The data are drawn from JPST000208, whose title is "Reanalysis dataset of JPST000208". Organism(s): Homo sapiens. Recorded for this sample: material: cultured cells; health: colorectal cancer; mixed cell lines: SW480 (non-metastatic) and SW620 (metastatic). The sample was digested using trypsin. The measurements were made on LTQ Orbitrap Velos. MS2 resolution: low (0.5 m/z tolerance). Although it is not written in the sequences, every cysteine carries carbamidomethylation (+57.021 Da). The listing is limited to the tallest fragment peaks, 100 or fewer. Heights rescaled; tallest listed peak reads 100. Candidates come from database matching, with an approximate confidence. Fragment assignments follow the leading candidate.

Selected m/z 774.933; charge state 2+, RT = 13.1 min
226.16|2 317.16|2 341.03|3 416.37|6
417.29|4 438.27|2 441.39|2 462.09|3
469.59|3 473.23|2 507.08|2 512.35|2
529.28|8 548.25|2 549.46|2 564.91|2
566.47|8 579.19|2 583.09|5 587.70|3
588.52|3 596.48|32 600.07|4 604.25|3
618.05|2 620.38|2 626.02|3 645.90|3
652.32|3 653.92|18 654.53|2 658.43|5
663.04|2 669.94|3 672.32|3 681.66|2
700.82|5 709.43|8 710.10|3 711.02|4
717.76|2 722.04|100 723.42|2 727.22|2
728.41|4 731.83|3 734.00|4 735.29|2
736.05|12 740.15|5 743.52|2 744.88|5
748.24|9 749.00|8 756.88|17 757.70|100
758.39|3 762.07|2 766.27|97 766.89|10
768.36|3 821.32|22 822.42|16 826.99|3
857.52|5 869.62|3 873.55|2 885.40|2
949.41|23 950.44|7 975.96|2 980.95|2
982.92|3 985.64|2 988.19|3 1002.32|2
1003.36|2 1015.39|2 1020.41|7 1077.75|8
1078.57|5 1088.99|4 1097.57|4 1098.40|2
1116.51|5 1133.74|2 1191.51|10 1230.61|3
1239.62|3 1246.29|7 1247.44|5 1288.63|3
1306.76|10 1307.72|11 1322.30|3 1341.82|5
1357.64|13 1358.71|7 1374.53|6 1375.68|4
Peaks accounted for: 341.03 -> b3-NH3; 416.37 -> y3; 529.28 -> y4; 583.09 -> b5-NH3; 596.48 -> y9++; 600.07 -> b5; 653.92 -> y10++; 658.43 -> y5; 728.41 -> b6; 766.27 -> parent-H2O++; 766.89 -> parent-NH3++; 821.32 -> y6; 949.41 -> y7; 950.44 -> y7 isotope; 1002.32 -> b8-H2O; 1003.36 -> b8-NH3; 1020.41 -> b8; 1077.75 -> y8; 1078.57 -> y8 isotope; 1116.51 -> b9-NH3; 1191.51 -> y9; 1288.63 -> y10-H2O; 1306.76 -> y10; 1357.64 -> b11-NH3; 1358.71 -> b11-NH3 isotope; 1374.53 -> b11; 1375.68 -> b11 isotope
Candidate: NQDNKKYEIIKR (0.99)
Molecular formula: C67H113N21O21 | Monoisotopic mass: 1547.8420 Da | Intensity explained: 41% | Bonds covered: 9 of 11 | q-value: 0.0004 | From protein: NudC domain-containing protein 1 (NUDCD1, Q96RS6) | Position in protein: 212-223 | Species: Homo sapiens